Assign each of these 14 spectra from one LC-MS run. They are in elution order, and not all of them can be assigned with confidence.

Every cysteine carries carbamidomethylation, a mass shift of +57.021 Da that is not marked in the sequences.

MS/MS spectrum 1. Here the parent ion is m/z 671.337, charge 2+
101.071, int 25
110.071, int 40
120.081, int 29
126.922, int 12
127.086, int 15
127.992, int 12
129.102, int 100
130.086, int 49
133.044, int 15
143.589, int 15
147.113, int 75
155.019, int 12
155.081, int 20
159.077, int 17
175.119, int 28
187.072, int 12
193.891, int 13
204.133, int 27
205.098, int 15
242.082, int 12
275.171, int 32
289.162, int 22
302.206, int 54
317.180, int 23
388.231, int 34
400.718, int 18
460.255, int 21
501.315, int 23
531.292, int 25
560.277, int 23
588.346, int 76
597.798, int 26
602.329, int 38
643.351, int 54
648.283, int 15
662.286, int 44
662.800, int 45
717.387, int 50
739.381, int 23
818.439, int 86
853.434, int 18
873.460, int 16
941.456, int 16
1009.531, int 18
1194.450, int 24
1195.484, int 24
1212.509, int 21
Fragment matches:
y1: 147.113
y2: 204.133
y3: 275.171
y5: 460.255
y6: 531.292
y7: 602.329
y8: 739.381
y9: 853.434
y11: 1009.531
y13^2: 597.798
b2: 205.098
y1-18: 129.102
y1-17: 130.086
immonium Q: 101.071
immonium H: 110.071
immonium F: 120.081
Proposed sequence: FGQGVNHAAGQAGK (99%)
PTMs: none
Elemental formula: C57H88N20O18
Monoisotopic mass: 1340.6585 Da
Cleavages seen: 11 of 13
Source protein: Suprabasin (SBSN, A0A452UWB7)

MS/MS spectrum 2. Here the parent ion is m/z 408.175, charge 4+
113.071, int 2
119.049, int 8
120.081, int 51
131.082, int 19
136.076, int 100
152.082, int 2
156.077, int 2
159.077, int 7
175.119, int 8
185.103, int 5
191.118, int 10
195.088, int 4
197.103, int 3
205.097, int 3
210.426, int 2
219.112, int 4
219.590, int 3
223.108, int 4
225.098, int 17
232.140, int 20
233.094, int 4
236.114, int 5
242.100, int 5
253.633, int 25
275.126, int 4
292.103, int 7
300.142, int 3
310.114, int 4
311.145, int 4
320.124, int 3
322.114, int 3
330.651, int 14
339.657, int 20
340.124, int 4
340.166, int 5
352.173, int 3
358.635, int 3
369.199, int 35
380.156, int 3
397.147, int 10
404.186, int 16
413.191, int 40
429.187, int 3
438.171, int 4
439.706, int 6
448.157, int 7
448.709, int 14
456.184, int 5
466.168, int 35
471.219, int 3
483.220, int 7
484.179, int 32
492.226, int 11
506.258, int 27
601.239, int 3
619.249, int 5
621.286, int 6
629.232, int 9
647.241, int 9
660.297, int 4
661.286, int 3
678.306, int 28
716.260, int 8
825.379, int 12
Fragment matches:
y1: 175.119
y2: 232.140
y3: 369.199
y3^2: 185.103
y4: 506.258
y4^2: 253.633
y5: 621.286
y5^2: 311.145
y6: 678.306
y6^2: 339.657
y7: 825.379
y7^2: 413.191
y8^2: 448.709
y9^2: 492.226
b2: 225.098
b3: 340.124
b4: 397.147
b5: 484.179
b6: 647.241
y3-17: 352.173
y6-18: 660.297
y6-17: 661.286
y6-18^2: 330.651
y7-18^2: 404.186
y8-18^2: 439.706
y9-18^2: 483.220
b3-18: 322.114
b5-18: 466.168
b6-18: 629.232
b7-18: 716.260
b7-18^2: 358.635
a2: 197.103
a5: 456.184
a6: 619.249
internal SA-28: 131.082
internal SA: 159.077
internal AF-28: 191.118
internal HG: 195.088
internal FG: 205.097
internal AF: 219.112
internal HH: 275.126
internal GDH: 310.114
internal FGD: 320.124
immonium F: 120.081
immonium Y: 136.076
Proposed sequence: HSDGSYSAFGDHHGR (99%)
PTMs: none
Elemental formula: C68H92N24O24
Monoisotopic mass: 1628.6716 Da
Cleavages seen: 13 of 14

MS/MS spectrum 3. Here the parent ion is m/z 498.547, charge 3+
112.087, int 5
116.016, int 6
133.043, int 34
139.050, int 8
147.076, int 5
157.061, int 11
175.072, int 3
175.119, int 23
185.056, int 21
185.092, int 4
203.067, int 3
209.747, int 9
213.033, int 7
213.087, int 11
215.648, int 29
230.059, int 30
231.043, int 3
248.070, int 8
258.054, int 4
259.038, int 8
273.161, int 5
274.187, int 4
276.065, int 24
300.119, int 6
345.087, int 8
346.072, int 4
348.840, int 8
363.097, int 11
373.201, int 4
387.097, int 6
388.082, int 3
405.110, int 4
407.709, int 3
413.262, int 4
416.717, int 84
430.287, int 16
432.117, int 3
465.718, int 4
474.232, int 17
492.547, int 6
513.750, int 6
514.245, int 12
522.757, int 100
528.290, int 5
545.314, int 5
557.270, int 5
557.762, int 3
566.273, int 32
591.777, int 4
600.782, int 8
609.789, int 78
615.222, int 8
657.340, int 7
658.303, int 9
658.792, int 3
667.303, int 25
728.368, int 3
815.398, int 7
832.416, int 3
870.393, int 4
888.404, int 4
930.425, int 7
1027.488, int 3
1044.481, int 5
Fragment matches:
y1: 175.119
y3: 430.287
y3^2: 215.648
y4: 545.314
y4^2: 273.161
y6^2: 373.201
y7^2: 416.717
y8^2: 474.232
y9^2: 522.757
y10^2: 566.273
y11^2: 609.789
y12^2: 667.303
b2: 276.065
b3: 363.097
y3-17: 413.262
y4-17: 528.290
y6-17: 728.368
y7-17: 815.398
y7-18^2: 407.709
y8-17: 930.425
y8-17^2: 465.718
y9-17: 1027.488
y9-18^2: 513.750
y9-17^2: 514.245
y10-18^2: 557.270
y10-17^2: 557.762
y11-18^2: 600.782
y12-18^2: 658.303
y12-17^2: 658.792
b2-18: 258.054
b3-18: 345.087
b4-18: 432.117
a1: 133.043
a2: 248.070
prec-18^3: 492.547
internal SS-28: 147.076
internal SS-18: 157.061
internal SS: 175.072
internal DS-18: 185.056
internal SP: 185.092
internal DS: 203.067
internal PD: 213.087
internal SPD: 300.119
internal PDSAED: 615.222
immonium R-17: 112.087
Proposed sequence: CDSSPDSAEDVRR (99%)
PTMs: only the fixed ones
Elemental formula: C56H92N20O26S
Monoisotopic mass: 1492.6212 Da
Cleavages seen: 10 of 12

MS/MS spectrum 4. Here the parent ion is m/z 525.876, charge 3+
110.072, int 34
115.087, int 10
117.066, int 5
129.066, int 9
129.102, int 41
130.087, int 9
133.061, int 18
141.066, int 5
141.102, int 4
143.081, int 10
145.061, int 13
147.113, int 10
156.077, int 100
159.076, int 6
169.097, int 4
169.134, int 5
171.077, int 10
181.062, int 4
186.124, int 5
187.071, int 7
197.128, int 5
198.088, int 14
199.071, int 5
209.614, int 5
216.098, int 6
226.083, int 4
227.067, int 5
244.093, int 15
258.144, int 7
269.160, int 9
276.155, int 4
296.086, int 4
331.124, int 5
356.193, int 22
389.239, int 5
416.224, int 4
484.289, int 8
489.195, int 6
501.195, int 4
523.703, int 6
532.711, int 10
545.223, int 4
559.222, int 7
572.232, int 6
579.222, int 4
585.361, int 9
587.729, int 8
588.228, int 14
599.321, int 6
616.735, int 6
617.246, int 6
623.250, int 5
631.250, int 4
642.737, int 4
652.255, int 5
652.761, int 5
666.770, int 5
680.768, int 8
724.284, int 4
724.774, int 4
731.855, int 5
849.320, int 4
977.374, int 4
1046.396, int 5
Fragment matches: no assignments
Proposed sequence: none found

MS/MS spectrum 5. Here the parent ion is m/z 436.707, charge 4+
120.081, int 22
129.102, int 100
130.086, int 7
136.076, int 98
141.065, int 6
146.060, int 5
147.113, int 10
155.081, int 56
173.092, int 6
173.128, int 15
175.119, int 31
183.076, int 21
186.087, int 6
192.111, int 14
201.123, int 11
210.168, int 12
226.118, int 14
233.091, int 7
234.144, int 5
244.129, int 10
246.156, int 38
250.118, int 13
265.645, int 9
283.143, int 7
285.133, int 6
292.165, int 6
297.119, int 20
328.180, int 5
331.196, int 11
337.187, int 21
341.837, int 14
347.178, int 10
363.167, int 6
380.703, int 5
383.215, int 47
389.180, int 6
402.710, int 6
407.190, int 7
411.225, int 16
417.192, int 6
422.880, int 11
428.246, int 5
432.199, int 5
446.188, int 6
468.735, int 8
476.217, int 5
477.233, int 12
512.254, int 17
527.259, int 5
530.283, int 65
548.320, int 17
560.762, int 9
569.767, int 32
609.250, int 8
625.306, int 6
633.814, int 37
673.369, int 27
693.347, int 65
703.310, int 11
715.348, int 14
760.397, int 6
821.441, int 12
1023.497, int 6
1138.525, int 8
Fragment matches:
y1: 175.119
y2: 246.156
y3: 383.215
y3^2: 192.111
y4: 530.283
y4^2: 265.645
y5: 693.347
y5^2: 347.178
y6: 821.441
y6^2: 411.225
y7^2: 468.735
y8: 1023.497
y8^2: 512.254
y8^3: 341.837
y9: 1138.525
y9^2: 569.767
y10^2: 633.814
y10^3: 422.880
y11^2: 715.348
y11^3: 477.233
y6-17^2: 402.710
y9-18^2: 560.762
y10-17^2: 625.306
b2-18: 183.076
b3-18: 297.119
b6-18: 703.310
a2: 173.092
internal AN: 186.087
internal KD: 244.129
internal FH: 285.133
internal YK: 292.165
internal YKD: 407.190
internal KDSD: 446.188
immonium F: 120.081
immonium Y: 136.076
Proposed sequence: EANYKDSDKYFHAR (99%)
PTMs: none
Elemental formula: C77H110N22O25
Monoisotopic mass: 1742.8012 Da
Cleavages seen: 11 of 13

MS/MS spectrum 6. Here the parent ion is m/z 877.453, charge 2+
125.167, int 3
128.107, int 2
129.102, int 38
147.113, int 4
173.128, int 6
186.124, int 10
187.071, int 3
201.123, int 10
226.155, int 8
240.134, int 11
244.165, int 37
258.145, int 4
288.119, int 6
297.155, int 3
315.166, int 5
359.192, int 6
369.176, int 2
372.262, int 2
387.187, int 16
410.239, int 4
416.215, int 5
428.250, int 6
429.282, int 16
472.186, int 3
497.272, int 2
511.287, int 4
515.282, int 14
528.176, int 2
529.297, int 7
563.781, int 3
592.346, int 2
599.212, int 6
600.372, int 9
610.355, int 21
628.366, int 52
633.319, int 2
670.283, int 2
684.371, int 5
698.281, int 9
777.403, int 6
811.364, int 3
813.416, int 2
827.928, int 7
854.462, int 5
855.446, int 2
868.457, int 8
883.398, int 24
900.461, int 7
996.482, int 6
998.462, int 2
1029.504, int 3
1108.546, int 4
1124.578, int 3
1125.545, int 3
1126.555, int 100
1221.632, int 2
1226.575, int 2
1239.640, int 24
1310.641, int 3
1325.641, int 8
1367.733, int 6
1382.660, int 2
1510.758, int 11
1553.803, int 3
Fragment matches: no assignments
Proposed sequence: none found

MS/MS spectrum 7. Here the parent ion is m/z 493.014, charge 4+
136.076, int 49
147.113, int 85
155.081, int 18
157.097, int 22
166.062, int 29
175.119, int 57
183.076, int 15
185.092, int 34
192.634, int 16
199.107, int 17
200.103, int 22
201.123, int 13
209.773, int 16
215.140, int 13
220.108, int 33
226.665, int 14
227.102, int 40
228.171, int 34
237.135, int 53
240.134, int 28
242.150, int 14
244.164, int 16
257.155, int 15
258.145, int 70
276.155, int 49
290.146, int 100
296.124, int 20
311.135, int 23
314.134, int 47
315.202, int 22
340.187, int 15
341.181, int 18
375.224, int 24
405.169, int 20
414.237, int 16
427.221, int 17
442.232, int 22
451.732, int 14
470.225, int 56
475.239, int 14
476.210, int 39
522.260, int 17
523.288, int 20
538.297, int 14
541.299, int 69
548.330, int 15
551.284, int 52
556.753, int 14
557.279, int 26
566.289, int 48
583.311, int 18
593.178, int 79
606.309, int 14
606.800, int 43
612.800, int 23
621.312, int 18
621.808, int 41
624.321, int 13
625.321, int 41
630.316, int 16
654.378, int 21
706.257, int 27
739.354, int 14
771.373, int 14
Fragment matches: no assignments
Proposed sequence: none found

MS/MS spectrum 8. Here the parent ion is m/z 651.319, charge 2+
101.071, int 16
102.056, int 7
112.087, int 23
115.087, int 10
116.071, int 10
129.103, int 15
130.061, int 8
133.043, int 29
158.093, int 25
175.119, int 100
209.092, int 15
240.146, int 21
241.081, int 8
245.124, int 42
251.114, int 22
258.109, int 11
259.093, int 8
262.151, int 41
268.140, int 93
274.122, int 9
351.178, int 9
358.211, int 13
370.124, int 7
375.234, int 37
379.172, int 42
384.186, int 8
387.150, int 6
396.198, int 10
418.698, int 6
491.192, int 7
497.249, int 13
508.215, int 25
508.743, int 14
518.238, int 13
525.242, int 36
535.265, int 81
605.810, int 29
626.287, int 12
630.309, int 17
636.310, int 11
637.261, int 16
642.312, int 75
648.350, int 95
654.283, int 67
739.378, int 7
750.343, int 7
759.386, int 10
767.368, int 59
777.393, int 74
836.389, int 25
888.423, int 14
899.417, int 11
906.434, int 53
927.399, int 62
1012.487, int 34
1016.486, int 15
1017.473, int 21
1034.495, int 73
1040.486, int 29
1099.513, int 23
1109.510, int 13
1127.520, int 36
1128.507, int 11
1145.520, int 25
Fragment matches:
y1: 175.119
y2: 262.151
y3: 375.234
y4: 535.265
y5: 648.350
y6: 777.393
y7: 906.434
y8: 1034.495
b2: 268.140
b3: 396.198
b4: 525.242
b5: 654.283
b6: 767.368
b6^2: 384.186
b7: 927.399
b8: 1040.486
b9: 1127.520
y1-17: 158.093
y2-17: 245.124
y3-17: 358.211
y4-17: 518.238
y6-18: 759.386
y7-18: 888.423
y8-18: 1016.486
y8-17: 1017.473
y8-18^2: 508.743
b2-17: 251.114
b3-17: 379.172
b4-17: 508.215
b5-17: 637.261
b6-17: 750.343
b9-18: 1109.510
a2: 240.146
a4: 497.249
a5: 626.287
a6: 739.378
a8: 1012.487
a9: 1099.513
prec-18^2: 642.312
internal EE-18: 241.081
internal QE: 258.109
internal EE: 259.093
internal LC: 274.122
internal QEE: 387.150
immonium Q: 101.071
immonium E: 102.056
immonium R-17: 112.087
immonium C(cam): 133.043
Proposed sequence: [Gln->pyro-Glu]-QRQEELCLSR (99%)
PTMs: cyclisation to pyroglutamate on the N-terminus
Elemental formula: C52H88N18O19S
Monoisotopic mass: 1300.6194 Da
Cleavages seen: 8 of 9

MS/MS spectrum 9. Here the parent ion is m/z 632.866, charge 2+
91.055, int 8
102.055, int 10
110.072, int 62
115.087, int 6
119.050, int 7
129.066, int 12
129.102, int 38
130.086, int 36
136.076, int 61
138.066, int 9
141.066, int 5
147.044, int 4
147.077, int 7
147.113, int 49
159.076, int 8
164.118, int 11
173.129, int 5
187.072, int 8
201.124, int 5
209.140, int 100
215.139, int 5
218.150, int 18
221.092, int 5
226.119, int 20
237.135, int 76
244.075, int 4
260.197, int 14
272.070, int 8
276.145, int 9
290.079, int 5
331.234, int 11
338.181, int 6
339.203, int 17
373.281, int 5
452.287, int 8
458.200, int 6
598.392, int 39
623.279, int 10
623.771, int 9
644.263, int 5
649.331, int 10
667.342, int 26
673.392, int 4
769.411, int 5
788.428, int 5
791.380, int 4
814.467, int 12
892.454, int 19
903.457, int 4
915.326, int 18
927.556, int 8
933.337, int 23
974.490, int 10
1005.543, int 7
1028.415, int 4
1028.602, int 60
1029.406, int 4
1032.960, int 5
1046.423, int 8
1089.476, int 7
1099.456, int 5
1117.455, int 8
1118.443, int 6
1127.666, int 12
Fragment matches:
y1: 147.113
y2: 260.197
y3: 373.281
y5: 598.392
y7: 814.467
y8: 927.556
y9: 1028.602
y10: 1127.666
b2: 237.135
b3: 338.181
b6: 667.342
b8: 892.454
b9: 1005.543
y1-18: 129.102
y1-17: 130.086
b6-18: 649.331
a2: 209.140
internal VT-28: 173.129
internal VT: 201.124
internal TL: 215.139
internal PQ: 226.119
internal PQI: 339.203
internal PQII: 452.287
immonium E: 102.055
immonium H: 110.072
Proposed sequence: HVTLSEPQIIK (99%)
PTMs: none
Elemental formula: C57H97N15O17
Monoisotopic mass: 1263.7187 Da
Cleavages seen: 8 of 10

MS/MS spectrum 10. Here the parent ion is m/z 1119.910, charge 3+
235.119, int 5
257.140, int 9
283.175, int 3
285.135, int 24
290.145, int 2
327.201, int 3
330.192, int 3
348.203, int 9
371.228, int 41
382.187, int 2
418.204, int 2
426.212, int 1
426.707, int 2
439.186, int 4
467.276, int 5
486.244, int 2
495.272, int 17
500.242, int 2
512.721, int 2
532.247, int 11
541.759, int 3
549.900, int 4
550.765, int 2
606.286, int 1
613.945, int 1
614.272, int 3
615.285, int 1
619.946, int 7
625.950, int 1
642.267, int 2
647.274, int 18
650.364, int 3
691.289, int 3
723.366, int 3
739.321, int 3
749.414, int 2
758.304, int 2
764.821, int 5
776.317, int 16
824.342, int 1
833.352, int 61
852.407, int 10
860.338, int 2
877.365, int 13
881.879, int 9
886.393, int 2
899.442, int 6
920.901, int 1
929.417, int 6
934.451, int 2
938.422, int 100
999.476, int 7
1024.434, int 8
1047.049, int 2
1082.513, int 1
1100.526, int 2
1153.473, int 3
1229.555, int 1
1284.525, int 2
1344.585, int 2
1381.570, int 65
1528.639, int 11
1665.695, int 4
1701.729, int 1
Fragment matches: no assignments
Proposed sequence: none found

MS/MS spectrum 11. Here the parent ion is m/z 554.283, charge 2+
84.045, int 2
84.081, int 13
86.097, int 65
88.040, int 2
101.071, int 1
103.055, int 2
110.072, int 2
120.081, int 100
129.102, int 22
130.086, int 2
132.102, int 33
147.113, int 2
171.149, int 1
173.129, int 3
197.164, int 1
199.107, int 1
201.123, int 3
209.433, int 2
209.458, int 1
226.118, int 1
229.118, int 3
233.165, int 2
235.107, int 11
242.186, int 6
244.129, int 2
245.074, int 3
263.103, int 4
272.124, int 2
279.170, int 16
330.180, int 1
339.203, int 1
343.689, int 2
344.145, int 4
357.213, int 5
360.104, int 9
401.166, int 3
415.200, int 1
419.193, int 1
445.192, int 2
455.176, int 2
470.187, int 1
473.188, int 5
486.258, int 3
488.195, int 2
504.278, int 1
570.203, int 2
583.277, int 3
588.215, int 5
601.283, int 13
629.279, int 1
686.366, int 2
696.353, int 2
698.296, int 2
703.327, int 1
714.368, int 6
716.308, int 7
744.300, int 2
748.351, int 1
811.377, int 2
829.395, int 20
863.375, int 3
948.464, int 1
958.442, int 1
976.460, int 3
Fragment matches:
y1: 132.102
y2: 279.170
b2: 242.186
b3: 357.213
b4: 486.258
b5: 601.283
b6: 714.368
b7: 829.395
b7^2: 415.200
b8: 976.460
b3-18: 339.203
b5-18: 583.277
b6-18: 696.353
b7-18: 811.377
a8: 948.464
internal DL-28: 201.123
internal DL: 229.118
internal DF-28: 235.107
internal KD: 244.129
internal DF: 263.103
internal DLD: 344.145
internal DED: 360.104
internal DEDL: 473.188
internal KDED: 488.195
immonium E-18: 84.045
immonium K-17: 84.081
immonium L/I: 86.097
immonium D: 88.040
immonium F: 120.081
Proposed sequence: LKDEDLDFL (99%)
PTMs: none
Elemental formula: C50H78N10O18
Monoisotopic mass: 1106.5496 Da
Cleavages seen: 7 of 8

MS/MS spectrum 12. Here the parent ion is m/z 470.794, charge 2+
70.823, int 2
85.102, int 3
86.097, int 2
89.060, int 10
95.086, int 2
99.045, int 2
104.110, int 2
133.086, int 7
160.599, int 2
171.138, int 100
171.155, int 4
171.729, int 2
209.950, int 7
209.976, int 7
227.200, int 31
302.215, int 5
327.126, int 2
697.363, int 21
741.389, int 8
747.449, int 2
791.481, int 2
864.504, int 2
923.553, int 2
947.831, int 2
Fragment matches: no assignments
Proposed sequence: no confident match

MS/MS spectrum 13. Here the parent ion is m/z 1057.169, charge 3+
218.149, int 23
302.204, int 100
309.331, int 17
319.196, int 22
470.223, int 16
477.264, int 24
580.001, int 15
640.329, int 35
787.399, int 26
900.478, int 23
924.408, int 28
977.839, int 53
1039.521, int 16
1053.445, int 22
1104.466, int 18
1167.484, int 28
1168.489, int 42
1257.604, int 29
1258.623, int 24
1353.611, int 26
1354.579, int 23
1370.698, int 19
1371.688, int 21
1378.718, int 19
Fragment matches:
y2: 218.149
y3: 319.196
y5: 477.264
y11: 1167.484
b4: 470.223
b6: 640.329
b7: 787.399
b8: 900.478
b11: 1257.604
b12: 1370.698
Proposed sequence: KDPEGLFLQDNIVAEFSVDENGQM[Oxidation]SATAK (90%)
PTMs: oxidation on M24
Elemental formula: C136H213N35O50S
Monoisotopic mass: 3168.4921 Da
Cleavages seen: 10 of 28

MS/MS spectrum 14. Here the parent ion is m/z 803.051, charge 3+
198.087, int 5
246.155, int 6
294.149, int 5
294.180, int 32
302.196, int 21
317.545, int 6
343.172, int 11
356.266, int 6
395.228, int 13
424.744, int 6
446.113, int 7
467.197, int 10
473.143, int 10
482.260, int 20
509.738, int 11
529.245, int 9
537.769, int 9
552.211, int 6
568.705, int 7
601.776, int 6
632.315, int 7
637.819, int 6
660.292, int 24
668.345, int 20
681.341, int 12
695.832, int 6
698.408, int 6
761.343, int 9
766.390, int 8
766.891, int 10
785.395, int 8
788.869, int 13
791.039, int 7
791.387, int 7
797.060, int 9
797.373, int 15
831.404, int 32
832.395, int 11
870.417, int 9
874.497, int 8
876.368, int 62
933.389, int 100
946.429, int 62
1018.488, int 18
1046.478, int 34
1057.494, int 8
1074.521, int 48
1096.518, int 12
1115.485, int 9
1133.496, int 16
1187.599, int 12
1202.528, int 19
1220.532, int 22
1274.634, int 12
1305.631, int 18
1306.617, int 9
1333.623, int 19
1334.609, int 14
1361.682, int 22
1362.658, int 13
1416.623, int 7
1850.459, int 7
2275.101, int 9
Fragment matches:
y2: 294.180
y3: 395.228
y4: 482.260
y5: 668.345
y6: 831.404
y7: 946.429
y8: 1074.521
y8^2: 537.769
y9: 1187.599
y10: 1274.634
y10^2: 637.819
y11: 1361.682
y11^2: 681.341
y13^2: 766.390
b3: 343.172
b4: 529.245
b5: 660.292
b6: 761.343
b7: 876.368
b8: 933.389
b8^2: 467.197
b9: 1046.478
b10: 1133.496
b11: 1220.532
b12: 1333.623
b14^2: 788.869
b15^2: 870.417
b18^2: 1057.494
b10-18: 1115.485
b11-18: 1202.528
b11-18^2: 601.776
a12: 1305.631
prec-18^3: 797.060
prec-17^3: 797.373
internal DYWS: 552.211
y13^2 iso1: 766.891
Proposed sequence: ARDWMTDGISSLKDYWSTFK (99%)
PTMs: none
Elemental formula: C109H159N27O33S
Monoisotopic mass: 2406.1314 Da
Cleavages seen: 16 of 19
Source protein: Apolipoprotein C-III (APOC3, A0A452S109)

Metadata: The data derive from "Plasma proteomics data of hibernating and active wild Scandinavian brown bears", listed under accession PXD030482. The sample analysed here came from Ursus arctos arctos. Plasma proteomics of wild subadult Scandinavian brown bears sampled during hibernation (winter) and in the active state (summer). Paired winter and summer samples from the same bears allow identification of proteins linked to hibernation physiology. Sample details: material: blood plasma (EDTA); extract: 50K MWCO filter permeate. The digest was prepared with trypsin. Instrument: Q Exactive HF, HCD.